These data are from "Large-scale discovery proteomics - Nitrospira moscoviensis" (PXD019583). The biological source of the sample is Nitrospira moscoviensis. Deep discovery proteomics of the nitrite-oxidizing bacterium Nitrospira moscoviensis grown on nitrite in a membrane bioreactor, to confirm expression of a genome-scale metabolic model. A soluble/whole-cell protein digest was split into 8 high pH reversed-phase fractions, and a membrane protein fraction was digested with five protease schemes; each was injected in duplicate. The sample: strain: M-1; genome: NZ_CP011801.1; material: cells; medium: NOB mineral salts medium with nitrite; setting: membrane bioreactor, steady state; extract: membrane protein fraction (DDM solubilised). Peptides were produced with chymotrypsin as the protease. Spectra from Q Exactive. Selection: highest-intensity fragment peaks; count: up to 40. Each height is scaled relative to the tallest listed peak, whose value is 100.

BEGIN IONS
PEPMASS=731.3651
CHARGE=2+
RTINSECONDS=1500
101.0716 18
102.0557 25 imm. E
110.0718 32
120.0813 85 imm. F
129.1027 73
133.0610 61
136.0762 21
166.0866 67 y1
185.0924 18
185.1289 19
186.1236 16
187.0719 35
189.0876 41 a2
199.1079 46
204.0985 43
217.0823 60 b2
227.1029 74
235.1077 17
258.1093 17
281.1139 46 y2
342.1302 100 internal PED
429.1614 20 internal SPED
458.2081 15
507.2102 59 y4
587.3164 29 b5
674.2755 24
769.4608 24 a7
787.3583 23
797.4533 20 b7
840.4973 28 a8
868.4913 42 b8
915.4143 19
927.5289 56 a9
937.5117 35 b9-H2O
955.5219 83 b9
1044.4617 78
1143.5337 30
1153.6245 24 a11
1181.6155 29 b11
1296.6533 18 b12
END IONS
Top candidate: SELTRPIASPEDF
How sure: 99%
PTMs: none; Elemental formula: C64H100N16O23; Theoretical neutral mass: 1460.7147 Da; Error: +0.6 ppm; Explained intensity: 57%; Bonds covered: 7 of 12; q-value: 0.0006; Protein match: Putative NHL repeat protein (NITMOv2_1342, A0A0K2G9Z7); Residues: 83-95; Taxon: Nitrospira moscoviensis